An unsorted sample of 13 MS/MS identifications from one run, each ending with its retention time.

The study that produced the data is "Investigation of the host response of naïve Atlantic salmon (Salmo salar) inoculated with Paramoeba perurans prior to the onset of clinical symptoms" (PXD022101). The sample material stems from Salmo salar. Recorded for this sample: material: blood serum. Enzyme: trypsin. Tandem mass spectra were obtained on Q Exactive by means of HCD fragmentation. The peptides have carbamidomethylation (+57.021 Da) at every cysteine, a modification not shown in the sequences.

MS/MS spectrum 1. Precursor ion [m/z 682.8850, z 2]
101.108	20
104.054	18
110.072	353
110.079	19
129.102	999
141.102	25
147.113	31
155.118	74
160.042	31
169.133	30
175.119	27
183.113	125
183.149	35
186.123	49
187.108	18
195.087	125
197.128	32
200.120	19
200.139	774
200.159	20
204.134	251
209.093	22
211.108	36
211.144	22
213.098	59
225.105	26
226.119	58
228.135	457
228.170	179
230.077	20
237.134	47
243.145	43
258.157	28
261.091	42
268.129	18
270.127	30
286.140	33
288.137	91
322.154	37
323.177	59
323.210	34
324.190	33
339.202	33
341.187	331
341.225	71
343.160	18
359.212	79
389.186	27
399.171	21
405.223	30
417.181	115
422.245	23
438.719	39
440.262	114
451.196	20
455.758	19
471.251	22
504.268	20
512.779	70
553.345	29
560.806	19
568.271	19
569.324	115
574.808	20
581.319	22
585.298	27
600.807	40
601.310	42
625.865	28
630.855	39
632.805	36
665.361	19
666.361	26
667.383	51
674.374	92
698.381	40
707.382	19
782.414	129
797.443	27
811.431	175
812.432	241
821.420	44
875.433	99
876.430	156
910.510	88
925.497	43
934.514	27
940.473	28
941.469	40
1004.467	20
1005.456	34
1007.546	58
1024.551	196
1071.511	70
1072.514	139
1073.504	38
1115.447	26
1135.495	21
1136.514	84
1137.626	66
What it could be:
1. NLLNKDNIVHGK - firm
Peak identities: y1-H2O+ = 129.102, a2+ = 200.139, b2+ = 228.135, H immonium = 110.072, y3+ = 341.187, y2+ = 204.134, b7+ = 812.432, y9+ = 1024.551, y7+ = 782.414, internal HG = 195.087, y10++ = 569.324, y4+ = 440.262, parent-NH3++ = 674.374, y8+ = 910.510, y9++ = 512.779, y10+ = 1137.626, b9-NH3+ = 1007.546, y6+ = 667.383, y2-H2O+ = 186.123, internal VH = 237.134, internal NK = 243.145, b8+ = 925.497, b11-NH3++ = 601.310, b6+ = 698.381, b2-NH3+ = 211.108, b3-H2O+ = 323.210, b3-NH3+ = 324.190, y1+ = 147.113, y5+ = 553.345, y11++ = 625.865, b10++ = 581.319, y9-NH3++ = 504.268, internal DN = 230.077, K immonium = 101.108, y8++ = 455.758, y10-NH3++ = 560.806, internal DNI = 343.160, y2-NH3+ = 187.108
Eluted at 18.8 min

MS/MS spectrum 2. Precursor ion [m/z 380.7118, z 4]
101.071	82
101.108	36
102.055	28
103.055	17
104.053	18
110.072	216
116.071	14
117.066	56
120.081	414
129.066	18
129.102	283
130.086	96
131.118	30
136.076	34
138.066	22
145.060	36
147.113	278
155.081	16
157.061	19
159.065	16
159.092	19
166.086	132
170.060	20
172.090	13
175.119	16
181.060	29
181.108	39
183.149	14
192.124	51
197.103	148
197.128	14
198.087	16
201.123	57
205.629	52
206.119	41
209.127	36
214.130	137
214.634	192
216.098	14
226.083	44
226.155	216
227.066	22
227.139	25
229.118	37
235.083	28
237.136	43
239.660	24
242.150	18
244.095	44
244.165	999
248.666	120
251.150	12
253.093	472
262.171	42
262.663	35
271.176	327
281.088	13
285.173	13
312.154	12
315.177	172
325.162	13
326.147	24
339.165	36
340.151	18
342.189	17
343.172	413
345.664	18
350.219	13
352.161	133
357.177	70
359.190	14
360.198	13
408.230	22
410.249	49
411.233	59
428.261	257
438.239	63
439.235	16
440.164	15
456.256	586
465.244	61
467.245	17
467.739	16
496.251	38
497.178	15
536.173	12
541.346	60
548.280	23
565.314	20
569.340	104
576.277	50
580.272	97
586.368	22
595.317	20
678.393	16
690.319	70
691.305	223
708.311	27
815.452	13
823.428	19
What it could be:
1. GRELLQDLVHDPK - firm
Peak identities: y2+ = 244.165, b4+ = 456.256, internal HD = 253.093, b3+ = 343.172, y1-H2O+ = 129.102, y1+ = 147.113, a4+ = 428.261, H immonium = 110.072, y2-H2O+ = 226.155, a3+ = 315.177, b2-NH3+ = 197.103, b2+ = 214.130, internal VHD = 352.161, y4+++ = 166.086, b5+ = 569.340, y1-NH3+ = 130.086, Q immonium = 101.071, internal LQD = 357.177, internal DLVH = 465.244, a5+ = 541.346, internal DL-CO = 201.123, internal QD = 244.095, internal VH = 237.136, y4+ = 496.251, internal DL = 229.118, K immonium = 101.108, E immonium = 102.055, y2-NH3+ = 227.139, b3-NH3+ = 326.147, y5+ = 595.317, y7+ = 823.428, internal LQ = 242.150, y8-H2O++ = 467.245, y8-NH3++ = 467.739, y3+ = 359.190, internal QD-CO = 216.098, b3++ = 172.090, internal LVH = 350.219, b3-H2O+ = 325.162, b5++ = 285.173
Eluted at 29.7 min

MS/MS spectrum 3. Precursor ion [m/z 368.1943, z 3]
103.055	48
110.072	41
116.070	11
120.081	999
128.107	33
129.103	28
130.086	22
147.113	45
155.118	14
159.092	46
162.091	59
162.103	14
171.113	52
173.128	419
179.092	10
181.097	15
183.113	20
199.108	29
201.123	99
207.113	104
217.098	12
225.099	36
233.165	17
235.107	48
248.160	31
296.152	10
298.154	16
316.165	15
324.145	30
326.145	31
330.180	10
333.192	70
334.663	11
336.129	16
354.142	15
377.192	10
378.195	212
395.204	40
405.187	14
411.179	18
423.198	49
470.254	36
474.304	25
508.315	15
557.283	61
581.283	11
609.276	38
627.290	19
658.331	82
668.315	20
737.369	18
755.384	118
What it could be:
1. FSIPTSHWK - firm
Peak identities: F immonium = 120.081, internal SI-CO = 173.128, y6++ = 378.195, y6+ = 755.384, a2+ = 207.113, internal SI = 201.123, y5+ = 658.331, y2+ = 333.192, y4+ = 557.283, internal PT-CO = 171.113, internal PTSH = 423.198, b2+ = 235.107, W immonium = 159.092, y1+ = 147.113, H immonium = 110.072, internal PTSHW = 609.276, y3+ = 470.254, internal SH = 225.099, internal TSH = 326.145, internal HW = 324.145, internal PT = 199.108, y1-H2O+ = 129.103, y1-NH3+ = 130.086, internal SI-H2O = 183.113, y6-H2O+ = 737.369, internal SHW = 411.179, internal PT-H2O = 181.097, y2-NH3+ = 316.165, b2-H2O+ = 217.098, internal HW-CO = 296.152, b3-H2O+ = 330.180
Eluted at 29.2 min

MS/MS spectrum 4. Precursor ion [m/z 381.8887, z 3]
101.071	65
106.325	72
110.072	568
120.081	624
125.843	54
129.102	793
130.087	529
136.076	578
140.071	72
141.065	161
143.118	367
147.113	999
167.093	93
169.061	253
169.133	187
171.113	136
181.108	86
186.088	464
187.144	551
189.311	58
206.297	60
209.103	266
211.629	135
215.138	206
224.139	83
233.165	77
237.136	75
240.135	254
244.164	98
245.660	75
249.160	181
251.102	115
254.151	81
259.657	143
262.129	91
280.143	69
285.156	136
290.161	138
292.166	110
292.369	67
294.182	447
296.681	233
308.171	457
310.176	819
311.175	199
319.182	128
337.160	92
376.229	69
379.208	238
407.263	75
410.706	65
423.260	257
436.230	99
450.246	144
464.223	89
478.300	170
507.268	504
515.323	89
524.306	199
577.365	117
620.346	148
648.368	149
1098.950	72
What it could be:
1. AVHAAGLTLYK - firm
Peak identities: y1+ = 147.113, y2+ = 310.176, y1-H2O+ = 129.102, Y immonium = 136.076, H immonium = 110.072, internal LT-CO = 187.144, y1-NH3+ = 130.087, b6+ = 507.268, b3+ = 308.171, a2+ = 143.118, internal HA = 209.103, y3+ = 423.260, b4+ = 379.208, internal LT = 215.138, y4+ = 524.306, b7+ = 620.346, b5+ = 450.246, b3-H2O+ = 290.161, b2+ = 171.113, y2-H2O+ = 292.166, internal HAAG = 337.160, internal HA-CO = 181.108, internal VH = 237.136
Eluted at 23.4 min

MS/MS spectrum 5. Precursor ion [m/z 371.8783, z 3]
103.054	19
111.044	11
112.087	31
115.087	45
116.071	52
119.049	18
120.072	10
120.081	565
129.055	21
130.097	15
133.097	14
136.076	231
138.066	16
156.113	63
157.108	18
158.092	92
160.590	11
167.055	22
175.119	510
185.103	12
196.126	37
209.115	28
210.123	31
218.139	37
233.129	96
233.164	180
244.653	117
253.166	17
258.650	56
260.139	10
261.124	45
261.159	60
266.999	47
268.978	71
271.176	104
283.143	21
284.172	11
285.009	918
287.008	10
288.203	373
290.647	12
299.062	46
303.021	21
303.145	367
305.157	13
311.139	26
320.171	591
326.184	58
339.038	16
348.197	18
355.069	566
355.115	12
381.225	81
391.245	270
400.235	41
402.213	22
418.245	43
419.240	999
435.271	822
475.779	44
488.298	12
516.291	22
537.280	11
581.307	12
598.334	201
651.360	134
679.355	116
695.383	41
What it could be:
1. YRVPYFIR - firm
Peak identities: b3+ = 419.240, y3+ = 435.271, b2+ = 320.171, F immonium = 120.081, y1+ = 175.119, y2+ = 288.203, b2-NH3+ = 303.145, a3+ = 391.245, Y immonium = 136.076, y4+ = 598.334, internal FI-CO = 233.164, a5+ = 651.360, b5+ = 679.355, y2-NH3+ = 271.176, internal PY-CO = 233.129, y1-NH3+ = 158.092, internal FI = 261.159, b4++ = 258.650, internal PY = 261.124, y7++ = 475.779, y3-NH3+ = 418.245, y5+ = 695.383, y3++ = 218.139, R-NH3 immonium = 112.087, b3++ = 210.123, internal YF = 311.139, b3-NH3+ = 402.213, b4+ = 516.291, internal YF-CO = 283.143, y1-H2O+ = 157.108, y5++ = 348.197, y4-NH3+ = 581.307, a4+ = 488.298, b2++ = 160.590
Eluted at 31.5 min

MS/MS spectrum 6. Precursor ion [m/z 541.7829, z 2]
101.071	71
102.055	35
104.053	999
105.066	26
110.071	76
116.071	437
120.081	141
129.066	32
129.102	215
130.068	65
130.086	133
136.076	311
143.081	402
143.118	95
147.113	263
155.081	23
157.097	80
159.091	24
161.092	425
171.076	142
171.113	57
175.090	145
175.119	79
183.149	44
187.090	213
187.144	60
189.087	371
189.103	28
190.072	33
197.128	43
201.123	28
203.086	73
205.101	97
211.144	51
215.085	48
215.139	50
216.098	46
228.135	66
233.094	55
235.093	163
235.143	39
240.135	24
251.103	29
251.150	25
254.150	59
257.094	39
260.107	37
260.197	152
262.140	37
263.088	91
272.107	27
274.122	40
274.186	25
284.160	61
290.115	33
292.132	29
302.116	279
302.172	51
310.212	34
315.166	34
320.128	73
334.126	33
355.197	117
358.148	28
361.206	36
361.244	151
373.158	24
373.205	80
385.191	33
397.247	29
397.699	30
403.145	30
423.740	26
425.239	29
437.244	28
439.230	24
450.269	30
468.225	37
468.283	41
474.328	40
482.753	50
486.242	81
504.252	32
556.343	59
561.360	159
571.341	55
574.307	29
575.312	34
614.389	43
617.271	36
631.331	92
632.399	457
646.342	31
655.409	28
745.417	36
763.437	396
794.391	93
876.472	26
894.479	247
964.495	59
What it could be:
1. STMMASLTIK - firm
Peak identities: M immonium = 104.053, y6+ = 632.399, a2+ = 161.092, y7+ = 763.437, b2+ = 189.087, b3-H2O+ = 302.116, y1+ = 147.113, y8+ = 894.479, y1-H2O+ = 129.102, internal MM-CO = 235.093, y5+ = 561.360, y2+ = 260.197, y3+ = 361.244, internal MA-CO = 175.090, b2-H2O+ = 171.076, y1-NH3+ = 130.086, internal TM-CO = 205.101, internal MM = 263.088, internal ASLT = 373.205, internal MA = 203.086, b3+ = 320.128, internal SLT-H2O = 284.160, internal LT-CO = 187.144, internal TM = 233.094, internal SLT = 302.172, internal LT = 215.139, internal TM-H2O = 215.085, internal LT-H2O = 197.128, y6-H2O+ = 614.389, y4+ = 474.328, internal MAS = 290.115, internal MMA = 334.126, a3+ = 292.132, internal SL = 201.123, internal MAS-H2O = 272.107, y8-H2O+ = 876.472, y8-NH3++ = 439.230
Eluted at 31.2 min

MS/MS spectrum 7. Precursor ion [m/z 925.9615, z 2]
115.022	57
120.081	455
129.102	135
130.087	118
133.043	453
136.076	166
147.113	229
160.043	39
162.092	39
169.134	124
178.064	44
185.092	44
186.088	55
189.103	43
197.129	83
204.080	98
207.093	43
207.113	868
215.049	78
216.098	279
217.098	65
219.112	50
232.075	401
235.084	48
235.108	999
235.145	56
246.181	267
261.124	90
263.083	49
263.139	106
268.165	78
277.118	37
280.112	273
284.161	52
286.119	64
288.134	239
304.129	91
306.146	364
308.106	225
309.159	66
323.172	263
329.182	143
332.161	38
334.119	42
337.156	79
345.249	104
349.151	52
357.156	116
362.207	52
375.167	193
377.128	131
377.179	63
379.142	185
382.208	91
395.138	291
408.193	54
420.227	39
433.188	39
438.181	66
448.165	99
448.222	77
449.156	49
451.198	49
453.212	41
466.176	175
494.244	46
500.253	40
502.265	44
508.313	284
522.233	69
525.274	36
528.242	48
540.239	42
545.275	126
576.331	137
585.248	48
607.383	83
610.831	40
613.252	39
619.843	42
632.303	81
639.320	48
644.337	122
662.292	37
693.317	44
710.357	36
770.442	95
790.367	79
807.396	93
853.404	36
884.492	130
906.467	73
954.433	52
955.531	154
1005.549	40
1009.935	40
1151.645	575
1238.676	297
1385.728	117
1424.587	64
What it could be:
1. SFACFSPVANYVYVVK - firm
Peak identities: b2+ = 235.108, a2+ = 207.113, y10+ = 1151.645, F immonium = 120.081, C(cam) immonium = 133.043, internal AC = 232.075, b3+ = 306.146, y11+ = 1238.676, internal CFS = 395.138, y4+ = 508.313, internal CF-CO = 280.112, y2+ = 246.181, b3-H2O+ = 288.134, y1+ = 147.113, internal CF = 308.106, internal FAC = 379.142, b4+ = 466.176, Y immonium = 136.076, y8+ = 955.531, y10++ = 576.331, y1-H2O+ = 129.102, internal CFS-H2O = 377.128, y7+ = 884.492, internal PVANY = 545.275, internal PV-CO = 169.134, internal PVANYV = 644.337, y1-NH3+ = 130.087, internal YV = 263.139, y3+ = 345.249, b4-H2O+ = 448.165, internal AC-CO = 204.080, y6+ = 770.442, internal PVAN = 382.208, internal PV = 197.129, y5+ = 607.383, internal PVA = 268.165, internal VANY = 448.222, a4+ = 438.181, b2-H2O+ = 217.098, internal NYV = 377.179, internal YV-CO = 235.145, internal AN = 186.088, internal SPV = 284.161, internal ANY = 349.151, internal VYV = 362.207, internal FA = 219.112, a5+ = 585.248, internal SP = 185.092, y11++ = 619.843, y11-H2O++ = 610.831, b5+ = 613.252, internal FSP = 332.161, internal YVYV = 525.274
Eluted at 47.8 min

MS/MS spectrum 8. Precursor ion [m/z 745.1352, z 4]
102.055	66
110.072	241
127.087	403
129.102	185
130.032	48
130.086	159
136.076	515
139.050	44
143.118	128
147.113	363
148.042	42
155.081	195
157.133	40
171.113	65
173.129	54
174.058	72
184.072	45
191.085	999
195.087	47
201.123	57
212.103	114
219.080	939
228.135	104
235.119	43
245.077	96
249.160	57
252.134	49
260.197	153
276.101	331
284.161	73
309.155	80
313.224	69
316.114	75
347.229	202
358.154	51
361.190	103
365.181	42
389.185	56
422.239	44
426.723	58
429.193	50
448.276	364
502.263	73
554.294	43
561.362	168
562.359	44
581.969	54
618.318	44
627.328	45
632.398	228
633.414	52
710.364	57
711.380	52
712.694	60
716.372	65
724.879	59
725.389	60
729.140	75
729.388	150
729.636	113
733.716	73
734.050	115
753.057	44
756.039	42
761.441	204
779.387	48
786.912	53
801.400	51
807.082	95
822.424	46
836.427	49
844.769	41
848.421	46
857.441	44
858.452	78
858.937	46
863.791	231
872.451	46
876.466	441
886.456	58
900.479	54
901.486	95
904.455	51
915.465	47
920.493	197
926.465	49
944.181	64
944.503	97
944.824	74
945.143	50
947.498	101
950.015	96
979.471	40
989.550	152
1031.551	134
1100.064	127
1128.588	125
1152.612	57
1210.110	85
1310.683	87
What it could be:
1. M(ox)AGLGLYGHYVRPHVGTYLDEAITSIK - firm
Peak identities: a2+ = 191.085, b2+ = 219.080, Y immonium = 136.076, y8+ = 876.466, y4+ = 448.276, y1+ = 147.113, b3+ = 276.101, H immonium = 110.072, y23+++ = 863.791, y6+ = 632.398, y7+ = 761.441, y3+ = 347.229, y25+++ = 920.493, b2-CH4SO+ = 155.081, y1-H2O+ = 129.102, y5+ = 561.362, y1-NH3+ = 130.086, y2+ = 260.197, y9+ = 989.550, parent-CH4SO++++ isotope = 729.388, y18++ = 1031.551, internal GL-CO = 143.118, y19++ = 1100.064, y20++ = 1128.588, y19+++ isotope = 734.050, b3-CH4SO+ = 212.103, parent-CH4SO++++ 2nd isotope = 729.636, internal GLG = 228.135, a4+ = 361.190, y17++ = 950.015, internal DE = 245.077, y24+++ = 901.486, y21+++ = 807.082, y12+ = 1310.683, y21++ = 1210.110, y8-H2O+ = 858.452, internal DEA = 316.114, parent-CH4SO++++ = 729.140, y19+++ = 733.716, E immonium = 102.055, internal GL = 171.113, b13++ = 716.372, y26+++ = 944.181, y10+ = 1152.612, internal SI = 201.123, b4+ = 389.185, y16++ = 900.479, internal SI-CO = 173.129, internal YGH = 358.154, b17-H2O++ = 904.455, b8+ = 779.387, internal GH = 195.087, y15++ = 822.424, y11++ = 627.328, internal PH = 235.119, y22+++ = 844.769
Eluted at 42.4 min

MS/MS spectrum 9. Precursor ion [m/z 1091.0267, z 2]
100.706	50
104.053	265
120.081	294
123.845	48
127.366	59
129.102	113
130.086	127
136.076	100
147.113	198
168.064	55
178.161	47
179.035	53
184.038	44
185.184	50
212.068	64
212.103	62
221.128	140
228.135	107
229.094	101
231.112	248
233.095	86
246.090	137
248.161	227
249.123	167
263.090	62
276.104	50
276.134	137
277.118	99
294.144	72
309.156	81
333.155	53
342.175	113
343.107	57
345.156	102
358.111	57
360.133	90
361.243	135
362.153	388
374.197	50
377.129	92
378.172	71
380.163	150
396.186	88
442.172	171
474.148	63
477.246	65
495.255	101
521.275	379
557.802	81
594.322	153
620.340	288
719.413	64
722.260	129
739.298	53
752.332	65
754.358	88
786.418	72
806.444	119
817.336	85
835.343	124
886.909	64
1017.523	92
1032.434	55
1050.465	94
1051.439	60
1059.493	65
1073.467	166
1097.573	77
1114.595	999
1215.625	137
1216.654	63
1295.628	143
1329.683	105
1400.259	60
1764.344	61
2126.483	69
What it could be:
1. FTMMNNLNTPPNSVVCLTK - firm
Peak identities: y10+ = 1114.595, b3-H2O+ = 362.153, y4+ = 521.275, F immonium = 120.081, y5+ = 620.340, M immonium = 104.053, b2-H2O+ = 231.112, y2+ = 248.161, y1+ = 147.113, b2+ = 249.123, internal PPNSVV = 594.322, b3+ = 380.163, a2+ = 221.128, internal MN = 246.090, y11+ = 1215.625, y3+ = 361.243, b6-NH3+ = 722.260, y1-NH3+ = 130.086, b7-NH3+ = 835.343, y7+ = 806.444, internal NNL = 342.175, y1-H2O+ = 129.102, internal NL = 228.135, y12+ = 1329.683, internal NN = 229.094, internal PPNSV = 495.255, internal MMN = 377.129, internal MNN = 360.133, internal PPNS = 396.186, internal TM = 233.095, y10++ = 557.802, internal PPN = 309.156, y10-NH3+ = 1097.573, y6+ = 719.413, internal MM = 263.090, internal PN = 212.103, b6+ = 739.298
Eluted at 42.4 min

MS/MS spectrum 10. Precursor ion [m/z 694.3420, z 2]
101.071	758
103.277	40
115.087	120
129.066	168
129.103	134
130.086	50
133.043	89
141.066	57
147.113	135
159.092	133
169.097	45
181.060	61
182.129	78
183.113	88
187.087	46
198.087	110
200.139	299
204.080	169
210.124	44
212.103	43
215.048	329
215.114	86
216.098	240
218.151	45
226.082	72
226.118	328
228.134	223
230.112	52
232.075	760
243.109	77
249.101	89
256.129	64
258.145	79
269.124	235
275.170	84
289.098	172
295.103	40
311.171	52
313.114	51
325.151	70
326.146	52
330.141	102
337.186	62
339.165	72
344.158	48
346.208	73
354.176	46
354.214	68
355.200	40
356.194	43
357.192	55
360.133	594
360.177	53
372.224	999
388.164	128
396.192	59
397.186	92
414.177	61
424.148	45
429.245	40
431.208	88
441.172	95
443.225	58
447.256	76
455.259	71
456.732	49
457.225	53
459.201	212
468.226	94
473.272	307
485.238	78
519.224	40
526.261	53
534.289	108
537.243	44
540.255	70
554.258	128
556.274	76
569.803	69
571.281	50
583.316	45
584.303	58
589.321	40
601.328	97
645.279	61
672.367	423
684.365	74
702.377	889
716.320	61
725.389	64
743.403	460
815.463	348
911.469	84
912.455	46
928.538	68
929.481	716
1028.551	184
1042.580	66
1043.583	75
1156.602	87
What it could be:
1. ACQVWAAQTPQK - firm
Peak identities: y3+ = 372.224, b2+ = 232.075, Q immonium = 101.071, y8+ = 929.481, b3+ = 360.133, y7+ = 743.403, y6+ = 672.367, internal PQ = 226.118, y4+ = 473.272, internal QV-CO = 200.139, internal QV = 228.134, b4+ = 459.201, y9+ = 1028.551, internal CQ = 289.098, a2+ = 204.080, y1+ = 147.113, y1-H2O+ = 129.103, W immonium = 159.092, internal CQV = 388.164, y5+ = 601.328, C(cam) immonium = 133.043, a4+ = 431.208, y10+ = 1156.602, y8-H2O+ = 911.469, y2+ = 275.170, y2-NH3+ = 258.145, y4-H2O+ = 455.259, y10-H2O++ = 569.803, y3-H2O+ = 354.214, y7-H2O+ = 725.389, b5+ = 645.279, b6+ = 716.320, y5-NH3+ = 584.303, internal VWA = 357.192, internal QT = 230.112, y1-NH3+ = 130.086, y8-NH3++ = 456.732, y8-NH3+ = 912.455, y5-H2O+ = 583.316, internal QT-H2O = 212.103, y3-NH3+ = 355.200
Looks chimeric with: GASQNIIPASTGAAK (2+), giving b2+ = 129.066, b3+ = 216.098, y2+ = 218.151, b4+ = 344.158, y4+ = 346.208, y5+ = 447.256, y6+ = 534.289, b6+ = 571.281, b7+ = 684.365, y8+ = 702.377, y9+ = 815.463, y11+ = 1042.580
Eluted at 21.5 min

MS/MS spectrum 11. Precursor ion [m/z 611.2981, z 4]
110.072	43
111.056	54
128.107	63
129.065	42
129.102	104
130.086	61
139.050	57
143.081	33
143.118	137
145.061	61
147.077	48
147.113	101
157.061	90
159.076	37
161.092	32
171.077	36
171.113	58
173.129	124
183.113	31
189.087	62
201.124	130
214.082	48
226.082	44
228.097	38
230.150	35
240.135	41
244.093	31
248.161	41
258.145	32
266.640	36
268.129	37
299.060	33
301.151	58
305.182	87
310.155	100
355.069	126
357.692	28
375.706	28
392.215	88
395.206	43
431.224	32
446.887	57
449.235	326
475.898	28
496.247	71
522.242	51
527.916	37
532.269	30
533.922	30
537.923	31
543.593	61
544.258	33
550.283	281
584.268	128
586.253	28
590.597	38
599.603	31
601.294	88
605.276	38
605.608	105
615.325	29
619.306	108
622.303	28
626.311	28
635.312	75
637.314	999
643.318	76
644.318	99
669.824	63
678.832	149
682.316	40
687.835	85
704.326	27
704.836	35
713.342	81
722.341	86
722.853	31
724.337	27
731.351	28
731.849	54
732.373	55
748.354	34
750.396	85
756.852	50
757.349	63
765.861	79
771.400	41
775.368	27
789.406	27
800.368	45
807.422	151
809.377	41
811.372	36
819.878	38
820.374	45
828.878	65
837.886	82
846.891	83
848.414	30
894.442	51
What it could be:
1. VTGTHFKPSTSGSSSSSGLSTGSGTK - firm
Peak identities: y7+ = 637.314, y5+ = 449.235, y6+ = 550.283, y9+ = 807.422, b14-H2O++ = 678.832, internal GL-CO = 143.118, b2+ = 201.124, a2+ = 173.129, y7-H2O+ = 619.306, y1-H2O+ = 129.102, y1+ = 147.113, y7-H2O++ = 310.155, b13++ = 644.318, y4+ = 392.215, y3+ = 305.182, b15-H2O++ = 722.341, y8+ = 750.396, b14++ = 687.835, b18++ = 846.891, b18-H2O++ = 837.886, b23+++ = 713.342, b16-H2O++ = 765.861, b6+ = 643.318, b13-H2O++ = 635.312, b5+ = 496.247, internal ST = 189.087, y1-NH3+ = 130.086, internal SG = 145.061, internal GL = 171.113, y10+ = 894.442, y9-H2O++ = 395.206, H immonium = 110.072, b17-H2O++ = 809.377, b3-H2O+ = 240.135, y2+ = 248.161, internal TG = 159.076, internal ST-H2O = 171.077, y6-H2O++ = 266.640, a3+ = 230.150, b3+ = 258.145, y5-H2O+ = 431.224, internal ST-CO = 161.092, b2-H2O+ = 183.113, y6-H2O+ = 532.269, a6+ = 615.325, y8++ = 375.706, b15++ = 731.351, y9-H2O+ = 789.406
Eluted at 15.0 min

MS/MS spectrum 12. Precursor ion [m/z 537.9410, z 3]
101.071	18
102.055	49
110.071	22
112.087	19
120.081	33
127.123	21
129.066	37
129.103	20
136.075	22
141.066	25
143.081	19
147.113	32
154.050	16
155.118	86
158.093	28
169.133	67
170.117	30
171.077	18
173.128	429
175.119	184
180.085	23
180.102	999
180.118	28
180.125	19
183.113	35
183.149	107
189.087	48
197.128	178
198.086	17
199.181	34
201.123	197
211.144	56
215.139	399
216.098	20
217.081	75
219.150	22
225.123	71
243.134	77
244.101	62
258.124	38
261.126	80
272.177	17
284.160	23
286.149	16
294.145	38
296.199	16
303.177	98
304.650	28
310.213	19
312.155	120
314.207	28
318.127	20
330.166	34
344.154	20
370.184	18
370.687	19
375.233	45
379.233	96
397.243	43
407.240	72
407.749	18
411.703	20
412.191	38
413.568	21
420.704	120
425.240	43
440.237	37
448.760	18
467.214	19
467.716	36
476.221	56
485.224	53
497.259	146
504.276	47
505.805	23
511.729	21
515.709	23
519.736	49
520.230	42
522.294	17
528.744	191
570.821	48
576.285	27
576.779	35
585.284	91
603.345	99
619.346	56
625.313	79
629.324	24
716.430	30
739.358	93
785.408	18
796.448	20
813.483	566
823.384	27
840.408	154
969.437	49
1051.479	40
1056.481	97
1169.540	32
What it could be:
1. ELSILSETNQGHQR - firm
Peak identities: a2+ = 215.139, y9++ = 528.744, y1+ = 175.119, y7+ = 840.408, y4+ = 497.259, b3-H2O+ = 312.155, y7++ = 420.704, y2+ = 303.177, y9+ = 1056.481, y6+ = 739.358, y10++ = 585.284, y5+ = 625.313, b2+ = 243.134, b2-H2O+ = 225.123, y8-H2O++ = 476.221, y8++ = 485.224, a1+ = 102.055, y9-H2O++ = 519.736, y8+ = 969.437, b4-H2O+ = 425.240, y9-NH3++ = 520.230, y7-NH3++ = 412.191, y3+ = 440.237, y10-NH3++ = 576.779, b3+ = 330.166, y5-NH3++ = 304.650, internal LSI = 314.207, y1-NH3+ = 158.093, y10-H2O++ = 576.285, y7-NH3+ = 823.384, H immonium = 110.071, internal SET = 318.127, y7-H2O++ = 411.703, internal TNQ = 344.154, R-NH3 immonium = 112.087, Q immonium = 101.071, y6++ = 370.184, internal LSI-H2O = 296.199, y2-NH3+ = 286.149
Looks chimeric with: LM(ox)PIVETVR (2+), giving b2+ = 261.126, y3+ = 375.233, y4+ = 504.276, y5+ = 603.345, y6+ = 716.430, y7+ = 813.483
Eluted at 25.7 min

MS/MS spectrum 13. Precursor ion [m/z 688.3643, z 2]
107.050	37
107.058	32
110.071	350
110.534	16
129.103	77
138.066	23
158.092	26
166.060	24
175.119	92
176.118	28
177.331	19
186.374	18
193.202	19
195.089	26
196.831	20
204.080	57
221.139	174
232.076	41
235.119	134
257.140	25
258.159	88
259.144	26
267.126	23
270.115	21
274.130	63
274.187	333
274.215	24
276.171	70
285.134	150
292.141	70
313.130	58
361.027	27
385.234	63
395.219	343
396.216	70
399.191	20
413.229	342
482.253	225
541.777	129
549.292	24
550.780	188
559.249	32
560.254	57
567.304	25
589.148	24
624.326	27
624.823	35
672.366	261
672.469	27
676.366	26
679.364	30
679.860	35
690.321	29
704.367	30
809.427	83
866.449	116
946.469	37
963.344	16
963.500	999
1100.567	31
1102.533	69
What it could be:
1. KFHPGHPTAEVR - firm
Peak identities: y9+ = 963.500, H immonium = 110.071, b3-H2O+ = 395.219, b3+ = 413.229, y2+ = 274.187, y6+ = 672.366, y9++ = 482.253, y10++ = 550.780, internal FH = 285.134, internal HP = 235.119, y10-H2O++ = 541.777, y8+ = 866.449, y1+ = 175.119, b2-H2O+ = 258.159, y7+ = 809.427, internal HPG = 292.141, b2+ = 276.171, b10+ = 1102.533, a3+ = 385.234, y9-NH3+ = 946.469, parent-H2O++ isotope = 679.860, y10+ = 1100.567, b6+ = 704.367, parent-H2O++ = 679.364, internal GH = 195.089, y1-NH3+ = 158.092, a6+ = 676.366, b2-NH3+ = 259.144, internal FH-CO = 257.140, b5+ = 567.304, b5-H2O+ = 549.292
Eluted at 10.3 min